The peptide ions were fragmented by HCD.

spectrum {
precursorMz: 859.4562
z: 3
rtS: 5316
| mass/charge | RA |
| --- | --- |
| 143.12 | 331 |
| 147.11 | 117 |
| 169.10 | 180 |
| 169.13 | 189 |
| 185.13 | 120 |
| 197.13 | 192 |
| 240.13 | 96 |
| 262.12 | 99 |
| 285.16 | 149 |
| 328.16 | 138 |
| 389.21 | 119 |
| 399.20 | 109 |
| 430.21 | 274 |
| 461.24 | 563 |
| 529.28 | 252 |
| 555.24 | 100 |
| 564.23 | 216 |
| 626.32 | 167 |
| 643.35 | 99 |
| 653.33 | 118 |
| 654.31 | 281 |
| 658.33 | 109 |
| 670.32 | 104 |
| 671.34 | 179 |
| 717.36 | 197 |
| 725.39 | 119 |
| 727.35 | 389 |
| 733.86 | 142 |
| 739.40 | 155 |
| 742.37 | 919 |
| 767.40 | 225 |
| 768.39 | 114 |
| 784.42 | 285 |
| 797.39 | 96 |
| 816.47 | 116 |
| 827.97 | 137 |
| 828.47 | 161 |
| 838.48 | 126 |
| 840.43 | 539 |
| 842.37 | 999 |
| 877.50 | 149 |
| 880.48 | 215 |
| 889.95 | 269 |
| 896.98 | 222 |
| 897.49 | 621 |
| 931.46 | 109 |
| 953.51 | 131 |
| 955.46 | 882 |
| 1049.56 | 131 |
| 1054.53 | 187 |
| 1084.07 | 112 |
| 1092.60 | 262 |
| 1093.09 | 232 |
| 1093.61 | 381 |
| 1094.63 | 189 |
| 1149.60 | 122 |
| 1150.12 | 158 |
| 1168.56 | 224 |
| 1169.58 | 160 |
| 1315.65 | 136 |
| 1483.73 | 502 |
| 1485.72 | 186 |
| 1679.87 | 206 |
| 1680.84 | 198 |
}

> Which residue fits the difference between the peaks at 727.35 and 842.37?
A gap of 115.02 fits asparagine (N) with deamidation, residue mass 115.03.

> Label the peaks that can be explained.
y1 = 147.11, internal PA = 169.10, internal PV-CO = 169.13, b2 = 185.13, internal PV = 197.13, internal FN = 262.12, y4 = 389.21, internal PAFN = 430.21, internal PAFNV = 529.28, b6-NH3 = 555.24, b7-H2O = 653.33, b7-NH3 = 654.31, y13 2+ = 658.33, y7 = 670.32, b7 = 671.34, y8 = 727.35, y15-NH3 2+ = 733.86, y15 2+ = 742.37, b8-NH3 = 767.40, b8 = 784.42, y17 2+ = 840.43, y9 = 842.37, b9-NH3 = 880.48, y18 2+ = 896.98, b9 = 897.49, y19 2+ = 953.51, y10 = 955.46, y11 = 1054.53, b11 = 1093.61, b24-H2O 2+ = 1149.60, y12 = 1168.56, y13 = 1315.65, y15 = 1483.73, y17 = 1679.87

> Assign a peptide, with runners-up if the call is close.
#1 LAGNSEVILPVPAFNVIN(deam)GGSHAGNK, confident

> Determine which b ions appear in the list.
b2, b7, b8, b9 and b11.

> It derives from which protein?
Alpha-enolase (ENO1, P06733), residues 137 to 162.